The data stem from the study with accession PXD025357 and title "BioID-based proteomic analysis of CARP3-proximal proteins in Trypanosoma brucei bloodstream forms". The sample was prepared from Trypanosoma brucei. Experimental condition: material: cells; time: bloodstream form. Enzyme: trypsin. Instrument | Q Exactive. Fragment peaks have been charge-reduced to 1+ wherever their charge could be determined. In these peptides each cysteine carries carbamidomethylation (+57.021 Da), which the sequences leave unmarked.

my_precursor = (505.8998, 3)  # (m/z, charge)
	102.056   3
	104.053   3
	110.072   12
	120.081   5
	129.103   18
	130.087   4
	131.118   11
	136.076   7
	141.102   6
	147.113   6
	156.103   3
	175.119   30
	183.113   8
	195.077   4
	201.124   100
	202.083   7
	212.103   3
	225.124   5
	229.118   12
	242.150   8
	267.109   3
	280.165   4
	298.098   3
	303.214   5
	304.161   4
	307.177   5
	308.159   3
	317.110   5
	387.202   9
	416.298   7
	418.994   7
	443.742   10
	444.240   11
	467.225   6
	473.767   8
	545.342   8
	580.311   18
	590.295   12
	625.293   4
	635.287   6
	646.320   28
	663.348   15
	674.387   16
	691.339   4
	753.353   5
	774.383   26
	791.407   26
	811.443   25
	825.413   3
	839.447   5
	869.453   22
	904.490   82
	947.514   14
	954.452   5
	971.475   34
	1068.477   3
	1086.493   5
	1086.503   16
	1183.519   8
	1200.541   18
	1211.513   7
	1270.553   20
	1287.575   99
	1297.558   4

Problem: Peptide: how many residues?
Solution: Peptide length = 12 residues.

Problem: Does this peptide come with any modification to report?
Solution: Negative.

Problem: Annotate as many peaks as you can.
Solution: 175.119 -> y1 +R; 303.214 -> y2 +K; 416.298 -> y3 +L; 545.342 -> y4 +E; 674.387 -> y5 +E; 811.443 -> y6 +H; 971.475 -> y7 +C; 1086.503 -> y8 +D; 1200.541 -> y9 +N; 1287.575 -> y10 +S; 229.118 -> b2 +DL; 954.452 -> y7-NH3; 1183.519 -> y9-NH3; 1270.553 -> y10-NH3; 635.287 -> y10-H2O^2+; 201.124 -> a2; 202.083 -> SN internal; 267.109 -> HE internal; 298.098 -> CH internal; 317.110 -> SND internal; 102.056 -> Imm-E; 110.072 -> Imm-H

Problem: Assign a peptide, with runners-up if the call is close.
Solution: DLSNDCHEELKR (confidence 0.99)

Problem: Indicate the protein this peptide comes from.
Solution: Activator of Hsp90 ATPase AHSA1-like N-terminal domain-containing protein (Tb10.61.3210, Q388M8), residues 31 to 42.

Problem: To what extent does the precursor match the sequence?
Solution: theoretical_mz=505.9001; error=-0.5 ppm.